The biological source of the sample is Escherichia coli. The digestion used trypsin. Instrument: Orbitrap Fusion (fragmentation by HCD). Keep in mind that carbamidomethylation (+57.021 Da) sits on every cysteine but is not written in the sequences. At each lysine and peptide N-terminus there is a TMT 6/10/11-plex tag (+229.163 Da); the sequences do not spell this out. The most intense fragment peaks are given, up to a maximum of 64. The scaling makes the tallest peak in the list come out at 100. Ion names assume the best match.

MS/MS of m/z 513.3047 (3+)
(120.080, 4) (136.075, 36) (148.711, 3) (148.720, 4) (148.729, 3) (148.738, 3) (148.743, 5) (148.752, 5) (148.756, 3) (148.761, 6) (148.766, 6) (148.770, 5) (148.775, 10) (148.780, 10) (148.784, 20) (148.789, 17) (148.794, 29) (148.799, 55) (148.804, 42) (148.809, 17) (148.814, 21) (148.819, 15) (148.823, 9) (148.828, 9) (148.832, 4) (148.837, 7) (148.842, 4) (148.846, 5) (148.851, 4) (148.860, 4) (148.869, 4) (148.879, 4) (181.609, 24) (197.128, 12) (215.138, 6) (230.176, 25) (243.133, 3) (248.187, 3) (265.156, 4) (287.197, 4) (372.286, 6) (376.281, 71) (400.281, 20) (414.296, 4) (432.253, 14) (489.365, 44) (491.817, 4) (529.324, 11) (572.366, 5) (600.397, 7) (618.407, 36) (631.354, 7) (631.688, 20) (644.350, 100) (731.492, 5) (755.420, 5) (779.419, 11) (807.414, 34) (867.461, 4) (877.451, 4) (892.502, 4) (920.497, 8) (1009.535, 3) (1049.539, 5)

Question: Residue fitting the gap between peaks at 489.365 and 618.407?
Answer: Gap: 129.042 | Match: glutamate (E) | Residue mass: 129.043

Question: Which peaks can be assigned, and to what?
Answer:
* 136.075 = Y immonium
* 287.197 = b1
* 372.286 = a2
* 376.281 = y1
* 400.281 = b2
* 489.365 = y2
* 529.324 = b3
* 600.397 = y3-H2O
* 618.407 = y3
* 644.350 = b4
* 731.492 = y4
* 779.419 = a5
* 807.414 = b5
* 892.502 = a6
* 920.497 = b6
* 1049.539 = b7

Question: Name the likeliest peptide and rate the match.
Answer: GIEDYLEIK
Reliability: secure

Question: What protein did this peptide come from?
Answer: Succinate-semialdehyde dehydrogenase [NADP(+)] GabD (gabD, P25526), residues 468 to 476.

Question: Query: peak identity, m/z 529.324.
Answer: The ion b3 accounts for m/z 529.324: the first 3 residues (GIE), charge 1+.

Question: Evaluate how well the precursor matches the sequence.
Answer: The theoretical m/z is 513.3008, which gives an error of +7.6 ppm.